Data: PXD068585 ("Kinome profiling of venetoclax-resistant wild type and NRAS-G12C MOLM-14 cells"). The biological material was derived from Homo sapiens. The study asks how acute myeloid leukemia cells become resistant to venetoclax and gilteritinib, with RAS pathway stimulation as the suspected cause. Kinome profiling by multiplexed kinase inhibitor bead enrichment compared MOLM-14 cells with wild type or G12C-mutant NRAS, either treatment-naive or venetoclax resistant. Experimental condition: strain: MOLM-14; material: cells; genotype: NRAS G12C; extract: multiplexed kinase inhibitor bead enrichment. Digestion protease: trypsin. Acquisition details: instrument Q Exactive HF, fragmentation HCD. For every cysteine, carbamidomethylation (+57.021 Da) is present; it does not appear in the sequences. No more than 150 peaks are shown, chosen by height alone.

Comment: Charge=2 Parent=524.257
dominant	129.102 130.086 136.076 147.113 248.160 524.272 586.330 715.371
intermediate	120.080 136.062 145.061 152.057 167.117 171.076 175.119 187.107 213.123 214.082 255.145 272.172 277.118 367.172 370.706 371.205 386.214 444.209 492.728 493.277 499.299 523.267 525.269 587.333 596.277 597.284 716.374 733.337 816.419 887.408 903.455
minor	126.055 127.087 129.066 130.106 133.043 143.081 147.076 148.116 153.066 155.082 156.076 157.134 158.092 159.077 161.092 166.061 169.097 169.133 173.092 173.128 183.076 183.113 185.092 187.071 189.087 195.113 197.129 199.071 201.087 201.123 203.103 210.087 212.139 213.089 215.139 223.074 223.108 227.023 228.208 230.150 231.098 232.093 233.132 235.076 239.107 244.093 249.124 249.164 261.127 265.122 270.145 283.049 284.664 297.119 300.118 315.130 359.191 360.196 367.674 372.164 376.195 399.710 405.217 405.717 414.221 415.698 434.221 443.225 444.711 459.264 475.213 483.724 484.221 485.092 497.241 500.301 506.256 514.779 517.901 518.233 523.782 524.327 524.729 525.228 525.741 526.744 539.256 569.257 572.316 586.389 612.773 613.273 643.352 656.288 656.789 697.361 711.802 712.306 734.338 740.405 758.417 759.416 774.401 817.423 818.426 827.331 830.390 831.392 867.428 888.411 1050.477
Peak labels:
* 586.330 = y5+
* 715.371 = y6+
* 272.172 = y2+
* 175.119 = y1+
* 145.061 = b2+
* 816.419 = y7+
* 587.333 = y5+ M+1
* 386.214 = y3+
* 716.374 = y6+ M+1
* 499.299 = y4+
* 444.209 = ESLN internal
* 214.082 = b3-H2O+
* 903.455 = y8+
* 255.145 = y2-NH3+
* 817.423 = y7+ M+1
* 232.093 = b3+
* 158.092 = y1-NH3+
* 697.361 = y6-H2O+
* 315.130 = b4-H2O+
* 399.710 = y7-H2O++
* 443.225 = y8-H2O++
* 284.664 = y5-H2O++
* 500.301 = y4+ M+1
* 818.426 = y7+ M+2
Top candidate: SGSTESLNPR - 99%
Modified residues: none | Chemical formula: C41H70N14O18 | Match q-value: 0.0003 | Protein match: Conserved oligomeric Golgi complex subunit 3 (COG3, Q96JB2) | Observed mass: 1046.499 Da